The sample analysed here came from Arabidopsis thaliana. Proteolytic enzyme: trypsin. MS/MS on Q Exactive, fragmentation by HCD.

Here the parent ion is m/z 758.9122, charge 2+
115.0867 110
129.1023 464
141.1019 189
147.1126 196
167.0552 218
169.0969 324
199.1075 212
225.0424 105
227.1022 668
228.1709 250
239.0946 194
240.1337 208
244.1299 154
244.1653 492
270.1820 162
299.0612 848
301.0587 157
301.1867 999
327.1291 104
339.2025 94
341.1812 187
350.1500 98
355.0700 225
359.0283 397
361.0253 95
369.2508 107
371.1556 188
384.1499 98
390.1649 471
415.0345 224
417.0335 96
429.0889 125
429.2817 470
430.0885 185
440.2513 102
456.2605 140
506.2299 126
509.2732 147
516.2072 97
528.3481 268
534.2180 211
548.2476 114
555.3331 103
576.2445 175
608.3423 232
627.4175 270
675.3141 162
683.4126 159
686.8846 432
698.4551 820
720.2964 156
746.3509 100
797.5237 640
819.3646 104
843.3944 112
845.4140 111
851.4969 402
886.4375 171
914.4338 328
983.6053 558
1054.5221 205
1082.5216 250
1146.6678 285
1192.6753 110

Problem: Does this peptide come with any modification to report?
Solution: No modifications to list.

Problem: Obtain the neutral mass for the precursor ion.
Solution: The neutral mass is 1515.810 Da, from (m/z − 1.00728) × 2.

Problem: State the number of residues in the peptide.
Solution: Peptide length = 14 residues.

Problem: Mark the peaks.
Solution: {"y1 +K": 147.1126, "y3 +PG": 301.1867, "y4 +K": 429.2817, "y5 +V": 528.3481, "y6 +V": 627.4175, "y7 +A": 698.4551, "y8 +V": 797.5237, "y9 +W": 983.6053, "y10 +Y": 1146.6678, "y12++ +PE": 686.8846, "b4": 371.1556, "b5 +Y": 534.2180, "b6 +W": 720.2964, "b7 +V": 819.3646, "y1-H2O": 129.1023, "b5-H2O": 516.2072, "internal VAV": 270.1820, "internal VAVV": 369.2508, "internal PEY": 390.1649, "internal WVAV": 456.2605, "internal PEYW": 576.2445, "internal PEYWV": 675.3141, "internal PEYWVA": 746.3509}

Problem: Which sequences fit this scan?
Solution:
- GSPEYWVAVVKPGK	high

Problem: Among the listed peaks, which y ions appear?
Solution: y1, y3, y4, y5, y6, y7, y8, y9, y10 and y12.

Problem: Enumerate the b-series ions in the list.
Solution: b4, b5, b6 and b7.

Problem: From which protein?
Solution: Large ribosomal subunit protein uL16c (rpl16, P56793), residues 88 to 101.

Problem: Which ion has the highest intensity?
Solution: That's y3 at m/z 301.1867, in other words the last 3 residues (PGK), charge 1+.